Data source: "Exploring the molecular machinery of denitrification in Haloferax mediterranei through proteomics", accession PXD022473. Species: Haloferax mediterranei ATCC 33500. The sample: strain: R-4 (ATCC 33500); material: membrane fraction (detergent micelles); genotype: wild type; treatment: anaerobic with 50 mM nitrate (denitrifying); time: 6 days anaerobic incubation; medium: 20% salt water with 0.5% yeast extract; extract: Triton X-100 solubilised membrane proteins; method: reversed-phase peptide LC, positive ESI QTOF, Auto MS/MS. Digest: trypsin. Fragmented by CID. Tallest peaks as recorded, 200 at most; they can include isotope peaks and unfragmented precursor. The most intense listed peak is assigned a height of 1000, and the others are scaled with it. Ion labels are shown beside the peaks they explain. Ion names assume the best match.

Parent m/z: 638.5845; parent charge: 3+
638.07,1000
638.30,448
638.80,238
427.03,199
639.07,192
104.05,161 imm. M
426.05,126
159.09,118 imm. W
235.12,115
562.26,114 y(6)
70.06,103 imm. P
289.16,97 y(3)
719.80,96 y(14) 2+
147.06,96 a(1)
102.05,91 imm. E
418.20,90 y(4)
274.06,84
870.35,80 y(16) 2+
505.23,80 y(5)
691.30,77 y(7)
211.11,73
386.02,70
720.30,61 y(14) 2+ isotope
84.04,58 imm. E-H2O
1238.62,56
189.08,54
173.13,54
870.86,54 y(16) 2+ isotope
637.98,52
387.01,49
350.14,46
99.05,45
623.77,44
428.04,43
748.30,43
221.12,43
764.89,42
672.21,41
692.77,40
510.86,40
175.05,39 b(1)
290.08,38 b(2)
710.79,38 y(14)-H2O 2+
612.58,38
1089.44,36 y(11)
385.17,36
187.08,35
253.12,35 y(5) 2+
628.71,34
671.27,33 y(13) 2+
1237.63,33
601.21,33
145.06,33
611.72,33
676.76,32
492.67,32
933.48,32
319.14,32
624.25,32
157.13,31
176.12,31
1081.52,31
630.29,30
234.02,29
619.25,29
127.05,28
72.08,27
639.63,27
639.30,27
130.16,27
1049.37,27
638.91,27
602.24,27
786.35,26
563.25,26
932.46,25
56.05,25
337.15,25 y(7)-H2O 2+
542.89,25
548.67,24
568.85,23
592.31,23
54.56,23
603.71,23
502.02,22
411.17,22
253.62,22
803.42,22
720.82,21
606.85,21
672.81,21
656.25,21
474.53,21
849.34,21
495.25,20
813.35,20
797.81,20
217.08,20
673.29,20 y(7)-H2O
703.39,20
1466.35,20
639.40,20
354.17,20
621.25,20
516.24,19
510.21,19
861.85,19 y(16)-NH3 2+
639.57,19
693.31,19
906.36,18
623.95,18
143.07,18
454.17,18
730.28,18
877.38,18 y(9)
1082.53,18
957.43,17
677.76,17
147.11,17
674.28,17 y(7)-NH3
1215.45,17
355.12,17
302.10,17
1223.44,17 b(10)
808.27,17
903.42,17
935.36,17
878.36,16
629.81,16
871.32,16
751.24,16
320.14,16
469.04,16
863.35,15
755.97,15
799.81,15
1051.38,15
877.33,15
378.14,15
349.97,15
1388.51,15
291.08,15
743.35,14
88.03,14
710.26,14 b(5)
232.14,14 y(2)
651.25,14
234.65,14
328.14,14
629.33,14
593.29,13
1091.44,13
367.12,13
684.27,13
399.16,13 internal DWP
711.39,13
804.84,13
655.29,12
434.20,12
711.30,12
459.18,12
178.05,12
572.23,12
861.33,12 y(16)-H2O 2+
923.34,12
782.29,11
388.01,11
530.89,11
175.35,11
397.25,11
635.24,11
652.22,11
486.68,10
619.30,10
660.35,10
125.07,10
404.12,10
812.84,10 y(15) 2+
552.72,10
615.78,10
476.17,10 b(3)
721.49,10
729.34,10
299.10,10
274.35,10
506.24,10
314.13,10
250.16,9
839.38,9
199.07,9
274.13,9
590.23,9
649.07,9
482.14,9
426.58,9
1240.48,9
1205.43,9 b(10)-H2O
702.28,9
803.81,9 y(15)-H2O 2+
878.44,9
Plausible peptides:
#1 (carb)-MDWPHDPDGEEGSEGGR, 90%
Modifications: carbamylation on the N-terminus
Formula: C77H108N24O32S
Theoretical neutral mass: 1912.7282 Da
Error: +1.8 ppm
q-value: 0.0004
Protein match: Uncharacterized protein (HFX_2807, I3R8C0)
Protein positions: 1-17